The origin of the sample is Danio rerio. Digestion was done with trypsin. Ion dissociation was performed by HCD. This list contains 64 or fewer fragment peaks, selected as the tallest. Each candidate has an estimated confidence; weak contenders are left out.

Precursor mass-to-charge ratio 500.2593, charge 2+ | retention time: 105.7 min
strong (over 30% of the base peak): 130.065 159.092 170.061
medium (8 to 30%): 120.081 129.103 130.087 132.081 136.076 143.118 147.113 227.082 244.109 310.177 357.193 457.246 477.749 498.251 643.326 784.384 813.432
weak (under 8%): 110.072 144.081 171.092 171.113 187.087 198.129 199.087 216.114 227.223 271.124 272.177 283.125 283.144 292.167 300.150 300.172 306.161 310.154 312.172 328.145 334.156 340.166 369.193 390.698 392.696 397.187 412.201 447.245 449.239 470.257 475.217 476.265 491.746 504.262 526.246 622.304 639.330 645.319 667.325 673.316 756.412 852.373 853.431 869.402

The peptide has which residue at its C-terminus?
Residue: lysine (K).

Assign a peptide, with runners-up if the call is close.
1. WGLWFYK: 99%

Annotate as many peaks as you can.
147.113 [y1]; 310.177 [y2]; 457.246 [y3]; 643.326 [y4]; 756.412 [y5]; 813.432 [y6]; 244.109 [b2]; 357.193 [b3]; 129.103 [y1-H2O]; 130.087 [y1-NH3]; 292.167 [y2-H2O]; 216.114 [a2]; 491.746 [prec-NH3^2]; 143.118 [internal-GL-CO]; 171.113 [internal-GL]; 272.177 [internal-LW-CO]; 300.172 [internal-LW]; 306.161 [internal-WF-CO]; 334.156 [internal-WF]; 504.262 [internal-GLWF]; 120.081 [immonium F]; 136.076 [immonium Y]; 159.092 [immonium W]